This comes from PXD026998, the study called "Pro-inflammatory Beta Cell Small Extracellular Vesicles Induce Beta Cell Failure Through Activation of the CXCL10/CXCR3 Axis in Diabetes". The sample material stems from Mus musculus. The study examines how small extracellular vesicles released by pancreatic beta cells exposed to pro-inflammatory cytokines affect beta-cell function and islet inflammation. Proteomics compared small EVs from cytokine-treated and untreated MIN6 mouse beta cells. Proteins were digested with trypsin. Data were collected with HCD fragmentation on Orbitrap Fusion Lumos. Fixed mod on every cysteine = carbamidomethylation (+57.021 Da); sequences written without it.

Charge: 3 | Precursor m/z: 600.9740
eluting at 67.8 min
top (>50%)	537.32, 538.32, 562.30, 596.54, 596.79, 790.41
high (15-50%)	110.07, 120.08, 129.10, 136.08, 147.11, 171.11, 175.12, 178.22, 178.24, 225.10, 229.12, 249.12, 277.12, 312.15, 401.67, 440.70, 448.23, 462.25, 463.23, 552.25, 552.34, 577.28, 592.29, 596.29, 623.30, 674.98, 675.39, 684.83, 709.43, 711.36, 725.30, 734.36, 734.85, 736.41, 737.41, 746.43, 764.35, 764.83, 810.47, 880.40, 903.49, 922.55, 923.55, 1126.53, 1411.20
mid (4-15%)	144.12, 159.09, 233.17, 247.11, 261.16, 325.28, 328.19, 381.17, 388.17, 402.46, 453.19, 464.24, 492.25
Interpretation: HSPMVASSTLDIVMANK
Confidence: very strong, 99%
Monoisotopic mass: 1799.8910 Da
Error: +5.1 ppm
Backbone bonds with an ion: 11 of 16
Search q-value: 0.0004
Organism: Mus musculus
Order taken from the database: H1-S2, P3-M4, S7-T9, M14-A15
Fragment matches: 790.41 [y7] | 562.30 [y5] | 880.40 [b9-18] | 903.49 [y8] | 147.11 [y1] | 552.25 [b5] | 129.10 [y1-18] | 463.23 [y4] | 1126.53 [b11] | 675.39 [y6] | 312.15 [b6^2] | 440.70 [b9-18^2] | 110.07 [imm(H)] | 623.30 [b6] | 225.10 [b2] | 453.19 [b4] | 328.19 [int DIV] | 261.16 [y2]